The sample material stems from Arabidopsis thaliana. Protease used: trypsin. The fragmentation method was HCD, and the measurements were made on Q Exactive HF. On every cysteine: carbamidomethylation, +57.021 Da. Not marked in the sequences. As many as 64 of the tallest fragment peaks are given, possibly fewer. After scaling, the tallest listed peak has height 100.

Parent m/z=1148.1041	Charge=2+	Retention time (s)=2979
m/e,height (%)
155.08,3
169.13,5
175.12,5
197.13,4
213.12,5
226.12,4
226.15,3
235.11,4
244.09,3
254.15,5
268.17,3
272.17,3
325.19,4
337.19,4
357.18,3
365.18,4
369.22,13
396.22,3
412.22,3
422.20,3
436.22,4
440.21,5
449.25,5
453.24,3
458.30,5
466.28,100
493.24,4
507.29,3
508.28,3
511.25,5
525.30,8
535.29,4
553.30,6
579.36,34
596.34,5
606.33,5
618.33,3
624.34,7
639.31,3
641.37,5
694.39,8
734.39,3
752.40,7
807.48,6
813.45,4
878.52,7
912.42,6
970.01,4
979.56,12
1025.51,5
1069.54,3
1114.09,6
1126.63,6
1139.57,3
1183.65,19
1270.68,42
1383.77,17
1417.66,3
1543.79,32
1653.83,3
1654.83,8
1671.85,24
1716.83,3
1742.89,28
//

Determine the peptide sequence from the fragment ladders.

The precursor appears at m/z 1148.1041 with charge 2+; its neutral mass is 2294.194 Da.

We read the y series from the C-terminus, starting from water plus a proton (19.018):
y1 175.12: +156.10 = R
y2 272.17: +97.05 = P
y3 369.22: +97.05 = P
y4 466.28: +97.06 = P
y5 579.36: +113.08 = L/I
y6 694.39: +115.03 = D
y7 807.48: +113.09 = L/I
y8 878.52: +71.04 = A
y9 979.56: +101.04 = T
y10 1126.63: +147.07 = F
y11 1183.65: +57.02 = G
y12 1270.68: +87.03 = S
y13 1383.77: +113.09 = L/I
y14 1543.79: +160.02 = C(+57.02)
y15 1671.85: +128.06 = Q
y16 1742.89: +71.04 = A
Spacing between the final y ion and MH+: 552.31 = a stretch of undetermined residues

Series: b; read from: N-terminus; start: a proton (1.007):
b ion 357.18: +356.17 = a stretch of undetermined residues
b ion 553.30: +196.12 = maybe P + V; order not shown
b ion 624.34: +71.04 = A
b ion 752.40: +128.06 = Q
b ion 912.42: +160.02 = C(+57.02)
b ion 1025.51: +113.09 = L/I
b ion 1716.83: +691.32 = a stretch of undetermined residues

Partial sequence: [356.17 Da][196.12 Da]AQCLSGFTALDLPPPR. Any L could be I.

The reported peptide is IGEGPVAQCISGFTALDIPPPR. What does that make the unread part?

The gap of 356.17 is IGEG, calculated 356.170.
The gap of 196.12 is PV, calculated 196.121.
The peptide's calculated mass is 2294.173 Da.

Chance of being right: 90%
Labelled peaks: 155.08 [int GP] | 169.13 [int PV-CO] | 175.12 [y1] | 197.13 [int PV] | 244.09 [int GEG] | 254.15 [int GPV] | 268.17 [int PVA] | 272.17 [y2] | 325.19 [int GPVA] | 357.18 [b4] | 369.22 [y3] | 396.22 [int PVAQ] | 436.22 [b5-H2O] | 449.25 [y4-NH3] | 466.28 [y4] | 525.30 [a6] | 535.29 [b6-H2O] | 553.30 [b6] | 579.36 [y5] | 596.34 [a7] | 606.33 [b7-H2O] | 624.34 [b7] | 694.39 [y6] | 734.39 [b8-H2O] | 752.40 [b8] | 807.48 [y7] | 878.52 [y8] | 912.42 [b9] | 970.01 [y18++] | 979.56 [y9] | 1025.51 [b10] | 1126.63 [y10] | 1139.57 [p-NH3++] | 1183.65 [y11] | 1270.68 [y12] | 1383.77 [y13] | 1543.79 [y14] | 1653.83 [y15-H2O] | 1654.83 [y15-NH3] | 1671.85 [y15] | 1716.83 [b17] | 1742.89 [y16]